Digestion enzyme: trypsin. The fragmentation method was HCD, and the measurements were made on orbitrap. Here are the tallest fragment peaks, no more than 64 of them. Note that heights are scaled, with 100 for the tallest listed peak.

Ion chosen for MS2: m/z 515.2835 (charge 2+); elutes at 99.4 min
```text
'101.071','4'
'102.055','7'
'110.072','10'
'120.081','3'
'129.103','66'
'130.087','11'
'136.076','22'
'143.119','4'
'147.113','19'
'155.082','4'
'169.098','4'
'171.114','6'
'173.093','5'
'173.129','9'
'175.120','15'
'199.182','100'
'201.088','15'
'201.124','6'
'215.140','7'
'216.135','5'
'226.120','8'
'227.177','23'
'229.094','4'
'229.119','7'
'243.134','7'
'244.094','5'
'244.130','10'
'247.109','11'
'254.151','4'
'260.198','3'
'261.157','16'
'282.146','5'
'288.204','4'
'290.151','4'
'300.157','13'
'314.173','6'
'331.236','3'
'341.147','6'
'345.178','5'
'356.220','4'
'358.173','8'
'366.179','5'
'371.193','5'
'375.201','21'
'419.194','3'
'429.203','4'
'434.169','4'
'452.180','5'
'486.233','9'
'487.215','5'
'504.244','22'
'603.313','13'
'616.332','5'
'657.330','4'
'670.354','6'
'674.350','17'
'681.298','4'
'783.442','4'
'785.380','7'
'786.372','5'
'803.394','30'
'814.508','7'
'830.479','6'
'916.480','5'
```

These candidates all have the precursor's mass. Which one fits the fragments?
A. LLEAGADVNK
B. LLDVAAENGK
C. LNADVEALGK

Candidate A. Number of matched b and y ions: 8 for A, 4 for B and 2 for C.

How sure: 99%
Fragment annotation:
* 102.06 = Imm-E
* 129.10 = y1-H2O
* 130.09 = y1-NH3
* 147.11 = y1
* 173.09 = internal EA-CO
* 199.18 = a2
* 201.09 = internal EA
* 215.14 = internal LE-CO
* 227.18 = b2
* 243.13 = internal LE
* 244.09 = internal GAD
* 244.13 = y2-NH3
* 261.16 = y2
* 314.17 = internal LEA
* 356.22 = b3
* 371.19 = internal LEAG
* 603.31 = y6
* 657.33 = y7-NH3
* 674.35 = y7
* 785.38 = y8-H2O
* 786.37 = y8-NH3
* 803.39 = y8
* 916.48 = y9